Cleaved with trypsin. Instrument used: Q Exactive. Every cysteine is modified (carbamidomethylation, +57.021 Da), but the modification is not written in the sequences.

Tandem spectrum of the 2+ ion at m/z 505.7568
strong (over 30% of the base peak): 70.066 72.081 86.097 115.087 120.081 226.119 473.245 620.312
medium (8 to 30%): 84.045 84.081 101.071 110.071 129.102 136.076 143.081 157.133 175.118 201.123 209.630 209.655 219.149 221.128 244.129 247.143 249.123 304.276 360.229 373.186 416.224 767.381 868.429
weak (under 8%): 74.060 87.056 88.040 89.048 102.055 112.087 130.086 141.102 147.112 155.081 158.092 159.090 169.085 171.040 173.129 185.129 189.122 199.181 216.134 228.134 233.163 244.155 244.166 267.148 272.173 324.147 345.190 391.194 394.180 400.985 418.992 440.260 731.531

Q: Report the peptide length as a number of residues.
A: Its length is 8 residues.

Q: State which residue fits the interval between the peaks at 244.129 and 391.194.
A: The gap amounts to 147.065; the matching residue is phenylalanine (F) at residue mass 147.068.

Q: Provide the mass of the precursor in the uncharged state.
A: 1009.499 Da, obtained as 2 × (m/z − 1.00728).

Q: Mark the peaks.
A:
y1 +R: 175.118
y2 +P: 272.173
y4 +NS: 473.245
y5 +F: 620.312
y6 +F: 767.381
b2 +KD: 244.129
b3 +F: 391.194
y1-NH3: 158.092
b2-H2O: 226.119
b3-H2O: 373.186
a2: 216.134
immonium P: 70.066
immonium K-NH3: 84.081
immonium N: 87.056
immonium D: 88.040
immonium R-NH3: 112.087
immonium F: 120.081

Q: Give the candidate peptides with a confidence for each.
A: KDFFNSPR (98%)

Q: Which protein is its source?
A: GCC2 and GCC3 domain-containing protein (TGGT1_207480, S7VSC3), residues 236 to 243.